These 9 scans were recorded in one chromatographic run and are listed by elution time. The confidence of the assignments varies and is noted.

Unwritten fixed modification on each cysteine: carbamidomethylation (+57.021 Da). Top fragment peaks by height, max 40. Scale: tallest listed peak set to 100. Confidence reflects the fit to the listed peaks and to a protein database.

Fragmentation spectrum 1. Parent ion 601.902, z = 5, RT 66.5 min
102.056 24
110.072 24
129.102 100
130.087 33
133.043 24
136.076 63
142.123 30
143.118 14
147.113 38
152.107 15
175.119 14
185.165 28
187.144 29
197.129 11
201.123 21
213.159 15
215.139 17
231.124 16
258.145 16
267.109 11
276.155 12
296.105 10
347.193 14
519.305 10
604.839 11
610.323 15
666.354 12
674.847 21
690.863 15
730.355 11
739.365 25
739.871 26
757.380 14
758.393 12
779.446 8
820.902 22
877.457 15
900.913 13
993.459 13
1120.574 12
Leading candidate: LTGIKHELQANCYEEVKDRCTLAEK 99%
Assignments: y1-H2O (129.102), Imm-Y (136.076), y1 (147.113), y1-NH3 (130.087), a2 (187.144), y12 2+ 13C (739.871), y12 2+ (739.365), Imm-H (110.072), Imm-E (102.056), Imm-C(cam) (133.043), y13 2+ (820.902), y11 2+ (674.847), b2 (215.139), y2-H2O (258.145), y7 (877.457), y10 2+ (610.323), y3 (347.193), y16 2+ (993.459), y14 2+ (900.913), y2 (276.155), y9 (1120.574), b2-H2O (197.129), y12-H2O 2+ (730.355), internal HE (267.109), b7 (779.446)

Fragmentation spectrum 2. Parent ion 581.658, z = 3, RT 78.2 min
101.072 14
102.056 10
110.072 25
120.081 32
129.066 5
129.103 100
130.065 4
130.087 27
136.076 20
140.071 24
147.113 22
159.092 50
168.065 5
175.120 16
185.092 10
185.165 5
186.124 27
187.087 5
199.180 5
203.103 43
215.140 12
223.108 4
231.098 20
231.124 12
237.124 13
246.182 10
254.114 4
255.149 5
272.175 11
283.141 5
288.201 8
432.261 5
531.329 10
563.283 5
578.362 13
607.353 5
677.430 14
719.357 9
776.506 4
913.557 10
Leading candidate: TEWLDGKHVVFGKVK 99%
Assignments: y1-H2O (129.103), Imm-W (159.092), a2 (203.103), Imm-F (120.081), internal GK (186.124), y1-NH3 (130.087), Imm-H (110.072), y1 (147.113), b2 (231.098), y6 (677.430), y5 (578.362), Imm-E (102.056), y8 (913.557), y2 (246.182), y11 2+ (607.353), internal VFGK (432.261), y7 (776.506)

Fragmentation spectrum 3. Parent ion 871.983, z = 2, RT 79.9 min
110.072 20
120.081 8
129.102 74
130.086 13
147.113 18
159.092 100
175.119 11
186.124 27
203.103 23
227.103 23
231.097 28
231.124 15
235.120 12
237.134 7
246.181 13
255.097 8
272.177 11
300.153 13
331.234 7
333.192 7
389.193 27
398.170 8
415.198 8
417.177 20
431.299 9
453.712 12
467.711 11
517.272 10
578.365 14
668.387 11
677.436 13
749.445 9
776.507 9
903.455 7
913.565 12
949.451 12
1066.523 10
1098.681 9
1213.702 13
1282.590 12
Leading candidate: TEWLDGKHVVFGKVK 99%
Assignments: Imm-W (159.092), y1-H2O (129.102), b2 (231.097), internal GK (186.124), a2 (203.103), Imm-H (110.072), b3 (417.177), y1 (147.113), y5 (578.365), y1-NH3 (130.086), y11 (1213.702), y2 (246.181), y6 (677.436), y8 (913.565), b8-H2O (949.451), b9 (1066.523), y4 (431.299), y7 (776.507), y10 (1098.681), Imm-F (120.081), internal WLD (415.198), internal HV (237.134), internal FGK (333.192)

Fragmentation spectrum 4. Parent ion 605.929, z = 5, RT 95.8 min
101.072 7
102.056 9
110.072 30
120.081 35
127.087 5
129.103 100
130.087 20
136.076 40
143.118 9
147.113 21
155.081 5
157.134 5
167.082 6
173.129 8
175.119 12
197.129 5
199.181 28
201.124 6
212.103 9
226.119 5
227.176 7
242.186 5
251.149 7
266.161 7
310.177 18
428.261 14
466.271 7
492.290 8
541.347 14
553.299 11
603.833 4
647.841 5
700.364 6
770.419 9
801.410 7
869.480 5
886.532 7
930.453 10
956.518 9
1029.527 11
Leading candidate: LIKVHLDKAQQNNVEHKVETFSGVYK isolated at M+1 30%; alternatively LIKVHLDKAQQN[+0.9840]NVEHKVETFSGVYK 15%; alternatively LIKVHLDKAQQNN[+0.9840]VEHKVETFSGVYK 15%; alternatively LIKVHLDKAQQ[+0.9840]NNVEHKVETFSGVYK 15%
Assignments, taking the likeliest candidate: y1-H2O (129.103), Imm-Y (136.076), Imm-F (120.081), Imm-H (110.072), a2 (199.181), y1 (147.113), y1-NH3 (130.087), y2 (310.177), y5 (553.299), y9 (1029.527), y8 (930.453), Imm-E (102.056), y4 (466.271), internal HL (251.149), Imm-Q (101.072), y7 (801.410), b2 (227.176), internal HK (266.161), y6 (700.364), internal IK (242.186), y11 2+ (647.841)

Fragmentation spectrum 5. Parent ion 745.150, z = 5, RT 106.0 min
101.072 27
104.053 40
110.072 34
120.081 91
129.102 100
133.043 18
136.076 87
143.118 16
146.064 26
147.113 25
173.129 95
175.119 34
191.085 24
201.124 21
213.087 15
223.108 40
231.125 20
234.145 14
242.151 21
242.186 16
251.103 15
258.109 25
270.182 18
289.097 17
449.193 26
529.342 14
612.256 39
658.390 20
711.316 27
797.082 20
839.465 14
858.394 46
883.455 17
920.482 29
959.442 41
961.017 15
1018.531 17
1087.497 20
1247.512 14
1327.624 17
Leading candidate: MSSYAFFVQTCREEHKKKHPDASVNFSEFSK 60%
Assignments: y1-H2O (129.102), Imm-F (120.081), Imm-Y (136.076), y7 (858.394), Imm-M (104.053), Imm-H (110.072), Imm-Q (101.072), y1 (147.113), a2 (191.085), Imm-C(cam) (133.043), y12 (1327.624), y2 (234.145)

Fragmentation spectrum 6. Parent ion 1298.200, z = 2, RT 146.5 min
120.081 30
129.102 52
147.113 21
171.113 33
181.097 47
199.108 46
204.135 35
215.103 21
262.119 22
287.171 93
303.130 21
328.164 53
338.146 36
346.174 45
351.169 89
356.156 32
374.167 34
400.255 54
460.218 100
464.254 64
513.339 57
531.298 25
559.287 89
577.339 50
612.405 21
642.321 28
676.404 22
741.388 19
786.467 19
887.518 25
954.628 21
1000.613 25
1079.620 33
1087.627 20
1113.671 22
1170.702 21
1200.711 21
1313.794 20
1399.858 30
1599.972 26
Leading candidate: STGGAPTFNVTVTKTDKTLVLLM[+15.9949]GK 90%
Assignments: internal PTFN (460.218), y3-CH4SO (287.171), y3 (351.169), internal PTFNV (559.287), y4 (464.254), y5-CH4SO (513.339), y4-CH4SO (400.255), y1-H2O (129.102), y5 (577.339), a5 (346.174), y2 (204.135), b5 (374.167), b5-H2O (356.156), Imm-F (120.081), y13-CH4SO (1399.858), y15-CH4SO (1599.972), y6 (676.404), y11-CH4SO (1170.702), y6-CH4SO (612.405), y1 (147.113), b4 (303.130)

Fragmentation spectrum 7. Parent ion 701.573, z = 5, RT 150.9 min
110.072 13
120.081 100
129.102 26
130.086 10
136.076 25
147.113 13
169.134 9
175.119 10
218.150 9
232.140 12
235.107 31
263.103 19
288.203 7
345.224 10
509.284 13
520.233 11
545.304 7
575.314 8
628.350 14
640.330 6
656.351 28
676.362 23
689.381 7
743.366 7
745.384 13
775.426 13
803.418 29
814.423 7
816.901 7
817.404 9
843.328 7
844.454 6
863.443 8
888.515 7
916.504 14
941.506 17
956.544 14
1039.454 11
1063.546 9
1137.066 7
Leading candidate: RPPSAFFLFCSEYRPKIKGEHPGLSIGDVAK 90%
Assignments: Imm-F (120.081), b7 (803.418), b6 (656.351), y1-H2O (129.102), Imm-Y (136.076), y10 (956.544), b8 (916.504), Imm-H (110.072), b5 (509.284), a7 (775.426), y1 (147.113), y1-NH3 (130.086), y2 (218.150), y23 3+ (863.443), a8 (888.515), y22 3+ (814.423), y7 (689.381), y13 2+ (640.330)

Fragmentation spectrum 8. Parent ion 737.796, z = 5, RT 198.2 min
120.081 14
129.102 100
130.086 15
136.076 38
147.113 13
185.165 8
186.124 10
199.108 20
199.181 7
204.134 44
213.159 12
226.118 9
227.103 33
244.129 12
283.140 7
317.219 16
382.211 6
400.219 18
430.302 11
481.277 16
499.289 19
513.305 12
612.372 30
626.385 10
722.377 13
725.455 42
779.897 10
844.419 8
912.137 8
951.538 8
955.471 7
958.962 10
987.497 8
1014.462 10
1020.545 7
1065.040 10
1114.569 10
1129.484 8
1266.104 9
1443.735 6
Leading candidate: VGDKVLLPEYGGTKVVLDDKDYFLFRDGDILGK 90%
Assignments: a2 (129.102), y2 (204.134), b7 (725.455), Imm-Y (136.076), internal PE (227.103), b6 (612.372), internal PE-CO (199.108), b5 (499.289), b4 (400.219), b5-H2O (481.277), y3 (317.219), y1-NH3 (130.086), Imm-F (120.081), y1 (147.113), y12 2+ (722.377), internal VL (213.159), a3 (244.129), y4 (430.302), y19 2+ (1114.569), y2-H2O (186.124), y13 2+ (779.897), y18 2+ (1065.040), y16 2+ (958.962), internal VL-CO (185.165), y24 3+ (912.137), b9 (951.538), y26 3+ (987.497), y9 (1020.545), b4-H2O (382.211), y12 (1443.735)

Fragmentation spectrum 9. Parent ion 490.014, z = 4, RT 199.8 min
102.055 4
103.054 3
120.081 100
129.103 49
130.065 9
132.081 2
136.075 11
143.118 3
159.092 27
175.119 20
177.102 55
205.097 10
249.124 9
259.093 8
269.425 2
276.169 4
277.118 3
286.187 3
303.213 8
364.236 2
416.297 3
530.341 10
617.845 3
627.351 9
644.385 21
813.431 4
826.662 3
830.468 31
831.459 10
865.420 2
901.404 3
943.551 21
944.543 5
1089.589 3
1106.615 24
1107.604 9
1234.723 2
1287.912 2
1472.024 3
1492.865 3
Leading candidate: LGFEEFKYLWNNIKR 99%
Assignments: Imm-F (120.081), internal GF-CO (177.102), y6 (830.468), Imm-W (159.092), y8 (1106.615), y5 (644.385), y7 (943.551), y1 (175.119), Imm-Y (136.075), internal GF (205.097), y4 (530.341), y5-NH3 (627.351), internal FE-CO (249.124), internal EE (259.093), y2 (303.213), y6-NH3 (813.431), Imm-E (102.055), internal FK (276.169), a2 (143.118), y8-NH3 (1089.589), internal FE (277.118), y2-NH3 (286.187), y3 (416.297), y9 (1234.723)

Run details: Sample source (organism): Homo sapiens. Conditions of this sample: material: peripheral blood mononuclear cells; treatment: untreated control; extract: cytoplasmic proteins; method: LC-MS/MS, Q Exactive. Protease: trypsin. Peptides were fragmented with HCD.